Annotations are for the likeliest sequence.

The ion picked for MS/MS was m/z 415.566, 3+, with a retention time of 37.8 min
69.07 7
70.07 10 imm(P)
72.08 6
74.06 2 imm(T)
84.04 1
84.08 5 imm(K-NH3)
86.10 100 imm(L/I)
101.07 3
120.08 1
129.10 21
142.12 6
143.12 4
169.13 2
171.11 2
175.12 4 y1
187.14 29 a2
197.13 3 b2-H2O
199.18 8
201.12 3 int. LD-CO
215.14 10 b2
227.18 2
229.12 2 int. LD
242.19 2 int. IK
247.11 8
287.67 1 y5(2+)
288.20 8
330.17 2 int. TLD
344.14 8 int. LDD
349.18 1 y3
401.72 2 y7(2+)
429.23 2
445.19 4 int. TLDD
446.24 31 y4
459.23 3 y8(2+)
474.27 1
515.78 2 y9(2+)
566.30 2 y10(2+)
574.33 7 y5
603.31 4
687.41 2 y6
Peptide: ITLDDIKPSSR
How sure: 0.99
Modified residues: none; Source protein: ABC transporter ATP-binding protein (FTRO_0020810, A0A3F3GZG7); Precursor neutral mass: 1243.676 Da

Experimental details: Sample species: Fructobacillus tropaeoli. Experimental condition: strain: CRL 2034; material: cell-free extract; medium: MRSf; time: 24 h growth; extract: size-exclusion chromatography selenium peak fraction, trypsin digest. The protease here was trypsin. Tandem mass spectra were obtained on Q Exactive HF by means of HCD fragmentation.